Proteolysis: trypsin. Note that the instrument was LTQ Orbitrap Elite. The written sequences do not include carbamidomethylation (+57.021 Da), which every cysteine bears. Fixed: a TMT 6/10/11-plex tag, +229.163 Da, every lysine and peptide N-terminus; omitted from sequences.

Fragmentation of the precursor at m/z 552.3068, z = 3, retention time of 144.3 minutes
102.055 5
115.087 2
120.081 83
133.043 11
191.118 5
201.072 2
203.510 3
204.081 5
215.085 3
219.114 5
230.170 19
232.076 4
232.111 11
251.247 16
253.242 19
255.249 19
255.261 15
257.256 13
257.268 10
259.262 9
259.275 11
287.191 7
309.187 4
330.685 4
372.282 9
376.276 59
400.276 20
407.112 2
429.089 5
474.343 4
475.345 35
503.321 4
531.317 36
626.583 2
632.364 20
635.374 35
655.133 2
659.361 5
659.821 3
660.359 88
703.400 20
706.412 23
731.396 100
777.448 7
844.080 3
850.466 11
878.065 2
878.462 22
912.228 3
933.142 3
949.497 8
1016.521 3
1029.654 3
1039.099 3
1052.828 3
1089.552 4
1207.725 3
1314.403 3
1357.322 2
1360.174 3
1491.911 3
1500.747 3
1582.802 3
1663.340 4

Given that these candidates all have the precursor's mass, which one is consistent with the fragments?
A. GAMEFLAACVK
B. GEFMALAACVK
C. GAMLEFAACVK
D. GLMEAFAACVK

Selected: D, GLMEAFAACVK. Matching the b and y ions to the spectrum gives 8 for A, 8 for B, 9 for C and 12 for D.

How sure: almost certain, 99%
Annotation:
102.06: immonium E
120.08: immonium F
133.04: immonium C(cam)
191.12: internal-AF-CO
204.08: internal-AC-CO
219.11: internal-AF
230.17: whole tag
232.08: internal-AC
287.19: b1
372.28: a2
376.28: y1
400.28: b2
475.35: y2
503.32: a3
531.32: b3
632.36: a4
635.37: y3
660.36: b4
703.40: a5
706.41: y4
731.40: b5
777.45: y5
850.47: a6
878.46: b6
949.50: b7